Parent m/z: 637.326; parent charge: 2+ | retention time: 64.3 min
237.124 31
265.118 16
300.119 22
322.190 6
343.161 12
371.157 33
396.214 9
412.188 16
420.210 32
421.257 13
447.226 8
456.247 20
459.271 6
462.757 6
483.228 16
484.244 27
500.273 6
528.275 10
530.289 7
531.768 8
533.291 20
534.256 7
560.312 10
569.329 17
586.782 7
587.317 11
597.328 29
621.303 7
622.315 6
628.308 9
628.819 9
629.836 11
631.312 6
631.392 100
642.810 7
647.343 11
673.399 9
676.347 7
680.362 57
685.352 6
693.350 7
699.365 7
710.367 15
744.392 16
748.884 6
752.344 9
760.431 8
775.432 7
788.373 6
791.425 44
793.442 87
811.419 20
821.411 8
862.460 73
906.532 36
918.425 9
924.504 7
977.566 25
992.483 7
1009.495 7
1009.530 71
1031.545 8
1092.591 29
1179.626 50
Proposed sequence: TYFAC[+57.0215]PIVFR
Match confidence: 0.99
PTMs: carbamidomethylation on C5
Formula: C61H88N14O14S
Monoisotopic mass: 1272.6325 Da
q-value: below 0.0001
Residues the ladder does not order: T1-Y2, P6-I7, F9-R10
Peak assignments: 322.190 (y2), 421.257 (y3), 631.392 (y5), 791.425 (y6), 396.214 (y6++), 862.460 (y7), 1009.530 (y8), 265.118 (b2), 412.188 (b3), 483.228 (b4), 237.124 (a2), 628.819 (parent-NH3++)

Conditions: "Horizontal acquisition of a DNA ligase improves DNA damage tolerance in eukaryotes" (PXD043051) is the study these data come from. The sample under study is from Adineta vaga. Sample conditions: material: whole animal soluble protein extract. Proteins were proteolysed with trypsin. Instrument of acquisition: timsTOF Pro.